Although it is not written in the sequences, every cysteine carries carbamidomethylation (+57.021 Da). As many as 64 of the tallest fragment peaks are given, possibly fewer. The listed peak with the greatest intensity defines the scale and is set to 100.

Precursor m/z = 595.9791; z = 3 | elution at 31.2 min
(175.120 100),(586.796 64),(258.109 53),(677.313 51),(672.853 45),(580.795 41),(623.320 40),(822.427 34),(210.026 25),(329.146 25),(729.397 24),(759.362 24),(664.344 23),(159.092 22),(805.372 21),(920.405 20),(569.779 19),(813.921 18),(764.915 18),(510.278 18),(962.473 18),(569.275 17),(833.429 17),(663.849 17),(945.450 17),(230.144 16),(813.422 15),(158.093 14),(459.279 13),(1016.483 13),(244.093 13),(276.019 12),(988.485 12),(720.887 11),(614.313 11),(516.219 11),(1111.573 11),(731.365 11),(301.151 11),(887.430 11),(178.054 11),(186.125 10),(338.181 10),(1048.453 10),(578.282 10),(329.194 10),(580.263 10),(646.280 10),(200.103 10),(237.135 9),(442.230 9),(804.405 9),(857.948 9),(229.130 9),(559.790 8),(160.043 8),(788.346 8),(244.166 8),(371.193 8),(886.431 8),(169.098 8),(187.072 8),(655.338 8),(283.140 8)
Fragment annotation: y1 (175.120) | y4 (459.279) | y4++ (230.144) | y6++ (338.181) | y8 (887.430) | y11++ (623.320) | y12++ (672.853) | y13++ (729.397) | y14++ (764.915) | y14+++ (510.278) | y15++ (822.427) | y16++ (857.948) | b3 (258.109) | b4 (329.146) | b5 (442.230) | b11 (1111.573) | y1-NH3 (158.093) | y11-H2O++ (614.313) | y12-H2O++ (663.849) | y12-NH3++ (664.344) | y13-NH3++ (720.887) | y15-H2O++ (813.422) | y15-NH3++ (813.921) | a4 (301.151) | int. AD (187.072) | int. DAG (244.093) | int. ADAL (371.193)
Peptide call: AADALVTTRPDTDAGRR [high]
Formula: C72H124N26O27
Calculated monoisotopic mass: 1784.9129 Da
Error: +1.4 ppm
Share of listed intensity explained: 50%
Backbone bonds with an ion: 10 of 16
From protein: Plastid lipid-associated protein/fibrillin conserved domain-containing protein (CHLRE_14g611450v5, A0A2K3CX90)
Residues: 215-231
Species: Chlamydomonas reinhardtii
Measured neutral mass: 1784.915 Da
Residues whose order the peaks leave open: T7-R9, P10-D11, T12-D13, A14-R16

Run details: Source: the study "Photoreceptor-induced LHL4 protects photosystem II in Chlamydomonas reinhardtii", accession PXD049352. The sample was obtained from Chlamydomonas reinhardtii. Proteolytic enzyme: trypsin. MS/MS acquired on Orbitrap Exploris 480.